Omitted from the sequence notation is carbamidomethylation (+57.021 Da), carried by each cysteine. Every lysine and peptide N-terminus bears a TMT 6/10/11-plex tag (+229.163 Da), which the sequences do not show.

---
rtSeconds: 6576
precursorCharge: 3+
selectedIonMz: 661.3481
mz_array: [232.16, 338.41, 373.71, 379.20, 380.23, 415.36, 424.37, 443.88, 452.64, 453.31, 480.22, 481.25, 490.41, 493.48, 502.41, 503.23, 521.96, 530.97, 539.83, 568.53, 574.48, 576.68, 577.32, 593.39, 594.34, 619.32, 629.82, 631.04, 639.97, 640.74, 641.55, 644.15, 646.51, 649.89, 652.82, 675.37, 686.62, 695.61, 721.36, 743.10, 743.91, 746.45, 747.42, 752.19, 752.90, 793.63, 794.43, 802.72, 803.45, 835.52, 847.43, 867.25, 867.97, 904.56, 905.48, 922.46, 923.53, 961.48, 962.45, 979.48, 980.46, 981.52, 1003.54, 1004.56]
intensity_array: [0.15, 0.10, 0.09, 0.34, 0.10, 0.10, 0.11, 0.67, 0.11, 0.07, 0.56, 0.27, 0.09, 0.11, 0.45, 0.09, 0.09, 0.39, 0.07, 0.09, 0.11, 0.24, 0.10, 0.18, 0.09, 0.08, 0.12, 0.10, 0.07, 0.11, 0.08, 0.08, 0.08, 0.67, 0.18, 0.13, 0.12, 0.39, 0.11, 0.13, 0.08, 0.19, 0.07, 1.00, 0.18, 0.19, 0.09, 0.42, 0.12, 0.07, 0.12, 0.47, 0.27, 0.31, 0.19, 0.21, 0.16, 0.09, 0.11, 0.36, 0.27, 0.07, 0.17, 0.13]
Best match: M(+15.99)AQVATGVGSNQITFGR - 0.99
Formula: C81[13C]4H141N24[15N]O27S | Monoisotopic mass: 1981.0254 Da | Intensity explained: 59% | Cleavages seen: 13 of 16 | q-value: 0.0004 | Protein's organism: Mus musculus
Fragment ions: {"b13(2+)": 752.19, "y4": 480.22, "b8(2+)": 502.41, "b14(2+)": 802.72, "b12(2+)": 695.61, "b9(2+)": 530.97, "y9": 979.48, "y3": 379.20, "b16(2+) or b7": 904.56, "y9 isotope": 980.46, "y8": 922.46, "b5": 746.45, "y5": 593.39, "b8": 1003.54, "y8 isotope": 923.53, "y2": 232.16, "b4": 675.37, "b13-18(2+)": 743.10, "b8 isotope": 1004.56, "y16(2+)": 803.45, "b6": 847.43, "y6": 721.36, "b10(2+)": 574.48, "y9-17": 962.45, "b8-18(2+)": 493.48, "y3 isotope": 380.23, "y9(2+)": 490.41, "y11(2+)": 568.53, "y5 isotope": 594.34, "b9-18(2+)": 521.96, "y9-18": 961.48, "y12(2+)": 619.32, "y10(2+)": 539.83, "b5 isotope": 747.42, "y7": 835.52}

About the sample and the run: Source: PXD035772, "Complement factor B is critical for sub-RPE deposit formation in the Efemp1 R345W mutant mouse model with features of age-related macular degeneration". Organism of origin: Mus musculus. The digest was prepared with trypsin. The peptide ions were fragmented by CID; the mass spectrometer was Orbitrap Fusion Lumos. Expect fragment mass errors of up to 0.5 m/z.